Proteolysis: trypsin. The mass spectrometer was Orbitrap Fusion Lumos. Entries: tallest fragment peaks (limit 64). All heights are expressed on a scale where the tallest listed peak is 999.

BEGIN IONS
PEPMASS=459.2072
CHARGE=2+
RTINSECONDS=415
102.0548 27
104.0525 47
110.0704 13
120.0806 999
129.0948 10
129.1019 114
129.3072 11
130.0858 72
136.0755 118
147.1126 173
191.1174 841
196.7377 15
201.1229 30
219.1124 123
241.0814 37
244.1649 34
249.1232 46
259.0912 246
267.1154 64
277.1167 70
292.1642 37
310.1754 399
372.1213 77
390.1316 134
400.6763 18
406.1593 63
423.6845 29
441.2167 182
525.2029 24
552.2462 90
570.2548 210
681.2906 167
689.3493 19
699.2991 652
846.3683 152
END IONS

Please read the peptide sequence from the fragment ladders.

The precursor's neutral mass is 916.400 Da, given m/z 459.2072 and charge 2+.

The y ions, taken from the C-terminus, build up from water plus a proton (19.018):
y1 147.1126: +128.0948 = K
y2 310.1754: +163.0628 = Y
y3 441.2167: +131.0413 = M
y4 570.2548: +129.0381 = E
y5 699.2991: +129.0443 = E
y6 846.3683: +147.0692 = F
How far from the last y ion to MH+? 71.04 = A

With a calculated mass of 916.400 Da, AFEEMYK is the matched peptide.

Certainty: 0.99
Fragment ions: [(147.1126, "y1+"), (310.1754, "y2+"), (441.2167, "y3+"), (570.2548, "y4+"), (699.2991, "y5+"), (846.3683, "y6+"), (423.6845, "y6++"), (219.1124, "b2+"), (129.1019, "y1-H2O+"), (130.0858, "y1-NH3+"), (292.1642, "y2-H2O+"), (552.2462, "y4-H2O+"), (277.1167, "y4-NH3++"), (681.2906, "y5-H2O+"), (191.1174, "a2+"), (241.0814, "EE-H2O internal"), (259.0912, "EE internal"), (372.1213, "EEM-H2O internal"), (390.1316, "EEM internal"), (406.1593, "FEE internal"), (102.0548, "immonium E"), (104.0525, "immonium M"), (120.0806, "immonium F"), (136.0755, "immonium Y")]